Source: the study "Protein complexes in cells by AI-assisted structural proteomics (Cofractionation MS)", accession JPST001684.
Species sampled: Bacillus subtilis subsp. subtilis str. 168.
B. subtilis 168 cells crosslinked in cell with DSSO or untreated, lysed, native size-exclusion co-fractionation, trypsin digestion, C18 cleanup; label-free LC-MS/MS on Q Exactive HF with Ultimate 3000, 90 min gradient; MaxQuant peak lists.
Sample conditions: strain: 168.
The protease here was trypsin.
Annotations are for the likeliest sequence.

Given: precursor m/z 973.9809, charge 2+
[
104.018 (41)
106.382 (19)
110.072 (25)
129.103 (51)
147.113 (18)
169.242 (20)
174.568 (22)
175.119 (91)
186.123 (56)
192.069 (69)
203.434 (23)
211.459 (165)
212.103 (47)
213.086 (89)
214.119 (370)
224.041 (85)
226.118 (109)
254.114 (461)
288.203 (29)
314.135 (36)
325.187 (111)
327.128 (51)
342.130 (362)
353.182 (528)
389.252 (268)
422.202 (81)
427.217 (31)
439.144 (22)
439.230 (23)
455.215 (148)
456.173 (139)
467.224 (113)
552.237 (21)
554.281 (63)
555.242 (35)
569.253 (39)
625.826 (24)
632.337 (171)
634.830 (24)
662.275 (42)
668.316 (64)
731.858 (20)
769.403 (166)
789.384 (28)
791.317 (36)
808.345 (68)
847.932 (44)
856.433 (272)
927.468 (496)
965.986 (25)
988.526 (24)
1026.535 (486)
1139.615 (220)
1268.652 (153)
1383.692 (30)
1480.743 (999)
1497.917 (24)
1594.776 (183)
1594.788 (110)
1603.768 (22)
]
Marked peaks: 1480.743 -> y14 | 353.182 -> b4 | 927.468 -> y9 | 1026.535 -> y10 | 254.114 -> b3 | 214.119 -> internal VN | 342.130 -> internal PDE | 856.433 -> y8 | 389.252 -> y3 | 1139.615 -> y11 | 632.337 -> y6 | 769.403 -> y7 | 1268.652 -> y12 | 455.215 -> internal PDEI | 456.173 -> internal NPDE | 467.224 -> b5 | 325.187 -> a4 | 1594.788 -> y15 | 226.118 -> a3 | 175.119 -> y1 | 213.086 -> internal PD | 808.345 -> b8 | 554.281 -> internal PDEIV | 186.123 -> internal VN-CO | 327.128 -> internal NPD | 212.103 -> internal NP | 662.275 -> b7-NH3 | 791.317 -> b8-NH3 | 1383.692 -> y13 | 288.203 -> y2 | 789.384 -> y15-NH3++ | 110.072 -> H immonium | 625.826 -> y12-H2O++ | 634.830 -> y12++ | 439.230 -> a5
Possible sequences:
  GN[-17.0265]VVNPDEIVASHGADTLR (70%)
  something else (30%)
Observed mass: 1945.947 Da